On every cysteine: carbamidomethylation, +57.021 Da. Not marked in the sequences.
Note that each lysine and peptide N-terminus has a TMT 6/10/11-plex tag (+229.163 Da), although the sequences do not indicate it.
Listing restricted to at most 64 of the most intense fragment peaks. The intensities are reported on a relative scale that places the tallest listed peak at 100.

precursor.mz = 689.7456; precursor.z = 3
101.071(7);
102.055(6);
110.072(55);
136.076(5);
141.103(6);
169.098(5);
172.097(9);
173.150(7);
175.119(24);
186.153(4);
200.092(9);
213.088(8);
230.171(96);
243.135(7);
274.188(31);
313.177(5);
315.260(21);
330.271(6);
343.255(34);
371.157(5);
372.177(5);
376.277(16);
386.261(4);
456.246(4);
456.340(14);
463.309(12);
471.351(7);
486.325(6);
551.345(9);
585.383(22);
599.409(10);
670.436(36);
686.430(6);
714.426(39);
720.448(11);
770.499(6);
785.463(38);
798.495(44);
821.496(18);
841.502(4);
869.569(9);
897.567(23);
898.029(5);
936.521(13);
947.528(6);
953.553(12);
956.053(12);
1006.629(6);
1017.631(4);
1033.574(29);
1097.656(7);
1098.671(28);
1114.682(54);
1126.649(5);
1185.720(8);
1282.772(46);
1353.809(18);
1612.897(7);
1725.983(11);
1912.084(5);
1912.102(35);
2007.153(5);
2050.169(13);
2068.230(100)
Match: IIEEAPAPGIKSEVR (99%)
PTMs: only the fixed ones
Calculated mass: 2066.2141 Da
Mass error: +0.4 ppm
Share of listed intensity explained: 44%
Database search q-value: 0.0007
Measured neutral mass: 2066.215 Da
Residues the ladder does not order: G9-E13
Fragment ions: 230.17 -> intact tag, 1114.68 -> y8, 1282.77 -> y10, 714.43 -> b4, 785.46 -> b5, 343.26 -> b1, 274.19 -> y2, 175.12 -> y1, 585.38 -> b3, 315.26 -> a1, 1353.81 -> y11, 456.34 -> b2, 953.55 -> b7, 1185.72 -> y9, 1097.66 -> y8-NH3, 102.06 -> imm E, 686.43 -> a4, 372.18 -> internal IEE, 1017.63 -> y7, 841.50 -> internal PGIKSE

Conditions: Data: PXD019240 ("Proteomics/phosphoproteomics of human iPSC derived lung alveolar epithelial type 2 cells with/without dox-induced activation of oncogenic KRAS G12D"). The specimen is from Homo sapiens. Sample details: strain: iPSC line with NKX2-1 GFP and SFTPC tdTomato reporters; material: iPSC-derived alveolar epithelial type 2 cells; genotype: doxycycline-inducible KRAS G12D in AAVS1; extract: whole proteome; tmt mix: doxycycline vs vehicle. Enzyme: trypsin. Instrument of acquisition: Q Exactive HF-X. Multiply charged fragments may be listed at their singly charged m/z, since the data were charge-deconvoluted.